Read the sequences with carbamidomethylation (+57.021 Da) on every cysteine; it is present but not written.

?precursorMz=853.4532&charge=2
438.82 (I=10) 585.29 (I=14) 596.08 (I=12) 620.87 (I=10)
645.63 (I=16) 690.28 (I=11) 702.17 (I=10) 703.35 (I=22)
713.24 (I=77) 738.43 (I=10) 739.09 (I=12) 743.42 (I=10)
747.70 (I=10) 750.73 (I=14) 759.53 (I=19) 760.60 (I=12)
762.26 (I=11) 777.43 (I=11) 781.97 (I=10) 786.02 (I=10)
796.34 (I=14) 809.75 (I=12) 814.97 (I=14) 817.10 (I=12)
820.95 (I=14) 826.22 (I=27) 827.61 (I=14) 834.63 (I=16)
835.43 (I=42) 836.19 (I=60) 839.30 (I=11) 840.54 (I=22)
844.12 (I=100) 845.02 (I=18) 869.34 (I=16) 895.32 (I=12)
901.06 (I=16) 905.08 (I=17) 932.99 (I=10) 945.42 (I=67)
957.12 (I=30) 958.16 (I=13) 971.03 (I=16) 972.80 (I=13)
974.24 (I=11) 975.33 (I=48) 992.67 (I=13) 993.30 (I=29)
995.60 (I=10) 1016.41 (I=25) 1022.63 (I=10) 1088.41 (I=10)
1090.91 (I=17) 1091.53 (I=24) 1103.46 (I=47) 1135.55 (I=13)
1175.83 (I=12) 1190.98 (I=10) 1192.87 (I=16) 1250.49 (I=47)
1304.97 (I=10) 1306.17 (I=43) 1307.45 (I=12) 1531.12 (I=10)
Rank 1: QTLLFSATMPNEVVR
Certainty: secure, 99%
Formula: C75H124N20O23S
Calculated mass: 1704.8869 Da
Intensity explained: 35%
Bond coverage: 5 of 14
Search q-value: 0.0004
Protein's organism: Trichococcus patagoniensis
Measured neutral mass: 1704.892 Da
Order not fixed by the main ion series: Q1-L4, T8-M9, P10-R15
What each peak is:
| m/z | ion |
|---|---|
| 713.24 | y6 |
| 945.42 | y8 |
| 1016.41 | y9 |
| 1103.46 | y10 |
| 1250.49 | y11 |
| 690.28 | b6 |
| 993.30 | b9 |
| 585.29 | b5-18 |
| 975.33 | b9-18 |
| 844.12 | precursor-18^2 |

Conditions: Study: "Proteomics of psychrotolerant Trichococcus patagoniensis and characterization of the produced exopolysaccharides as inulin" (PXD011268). In terms of species, the sample is from Trichococcus patagoniensis. The sample: strain: DSM 18806T; material: cells; treatment: growth at 30 °C; extract: French press lysate, in-gel tryptic digest; fraction: gel slice b. Cleaved with trypsin. Fragmentation by CID; spectra measured on LTQ Orbitrap. Low-resolution MS/MS; allow 0.5 m/z on fragment masses.